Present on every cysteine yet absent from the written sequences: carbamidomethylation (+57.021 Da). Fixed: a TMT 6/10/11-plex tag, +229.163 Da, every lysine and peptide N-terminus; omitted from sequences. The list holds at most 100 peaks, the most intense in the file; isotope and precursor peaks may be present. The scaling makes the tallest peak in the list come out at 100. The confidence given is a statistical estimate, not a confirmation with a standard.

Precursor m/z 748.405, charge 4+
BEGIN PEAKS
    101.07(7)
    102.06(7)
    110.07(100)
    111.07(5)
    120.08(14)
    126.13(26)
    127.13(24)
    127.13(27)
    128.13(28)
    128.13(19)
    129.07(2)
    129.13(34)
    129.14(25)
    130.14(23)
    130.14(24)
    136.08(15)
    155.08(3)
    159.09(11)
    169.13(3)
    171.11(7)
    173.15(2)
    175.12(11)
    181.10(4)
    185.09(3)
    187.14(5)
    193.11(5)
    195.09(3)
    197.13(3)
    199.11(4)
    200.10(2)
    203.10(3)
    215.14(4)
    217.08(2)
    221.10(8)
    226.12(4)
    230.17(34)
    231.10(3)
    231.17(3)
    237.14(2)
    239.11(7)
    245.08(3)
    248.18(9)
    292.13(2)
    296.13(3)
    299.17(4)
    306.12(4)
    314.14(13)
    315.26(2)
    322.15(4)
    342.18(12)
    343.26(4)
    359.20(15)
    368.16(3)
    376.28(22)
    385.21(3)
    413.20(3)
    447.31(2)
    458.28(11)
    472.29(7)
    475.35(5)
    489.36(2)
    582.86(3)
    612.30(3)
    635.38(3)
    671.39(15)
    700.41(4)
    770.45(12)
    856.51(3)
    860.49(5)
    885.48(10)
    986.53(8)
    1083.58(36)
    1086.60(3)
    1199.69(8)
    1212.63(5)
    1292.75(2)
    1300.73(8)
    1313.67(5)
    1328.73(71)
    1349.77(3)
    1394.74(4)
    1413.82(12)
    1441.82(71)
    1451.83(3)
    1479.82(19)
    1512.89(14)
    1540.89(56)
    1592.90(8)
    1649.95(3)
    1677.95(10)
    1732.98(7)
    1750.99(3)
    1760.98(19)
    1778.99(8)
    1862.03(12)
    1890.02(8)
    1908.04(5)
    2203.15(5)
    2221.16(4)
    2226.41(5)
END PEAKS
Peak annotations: 175.12 y1; 359.20 y3; 472.29 y4; 671.39 y6; 770.45 y7; 885.48 y8; 986.53 y9; 1083.58 y10; 1212.63 y11; 1313.67 y12; 343.26 b1; 458.28 b2; 700.41 b4; 856.51 b5; 1086.60 b7; 1199.69 b8; 1328.73 b9; 1441.82 b10; 1540.89 b11; 1677.95 b12; 1778.99 b13; 1908.04 b14; 2221.16 b17; 342.18 y3-NH3; 1760.98 b13-H2O; 1890.02 b14-H2O; 2203.15 b17-H2O; 315.26 a1; 1300.73 a9; 1413.82 a10; 1512.89 a11; 1649.95 a12; 1750.99 a13; 171.11 internal VA; 181.10 internal PT-H2O; 185.09 internal PS; 187.14 internal TI-CO; 197.13 internal TI-H2O; 199.11 internal PT; 200.10 internal AQ; 203.10 internal ET-CO; 215.14 internal TI; 217.08 internal TD; 221.10 internal HT-H2O; 231.10 internal ET; 237.14 internal VH; 239.11 internal HT; 296.13 internal PTD-H2O; 299.17 internal VAQ; 314.14 internal PTD; 368.16 internal HTE; 413.20 internal PTDV; 612.30 internal PTDVAQ; 101.07 Imm-Q; 102.06 Imm-E; 110.07 Imm-H; 230.17 intact tag; 126.13 reporter; 127.13 reporter; 127.13 reporter; 128.13 reporter; 128.13 reporter; 129.13 reporter; 129.14 reporter; 130.14 reporter; 130.14 reporter; 111.07 Imm-H 13C; 231.17 intact tag 13C
Matches:
* LDLERETIELVHTEPTDVAQLPSR (high)
Modified residues: only the fixed ones
Formula: C127[13C]4H217N34[15N]O44
Monoisotopic mass: 2989.5923 Da
Explained intensity: 83%
Bonds covered: 19 of 23
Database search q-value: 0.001
Protein's organism: Homo sapiens
Observed mass: 2989.591 Da
Order taken from the database: L3-E4, E6-T7, A19-Q20, P22-S23

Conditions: Species: Homo sapiens. Sample details: strain: iPSC line with NKX2-1 GFP and SFTPC tdTomato reporters; material: iPSC-derived alveolar epithelial type 2 cells; genotype: doxycycline-inducible KRAS G12D in AAVS1; extract: whole proteome; tmt mix: doxycycline vs vehicle. Proteolytic enzyme: trypsin. Source instrument: Q Exactive HF-X. Peaks come from MaxQuant's processed lists, in which most multiply charged fragments are given as 1+.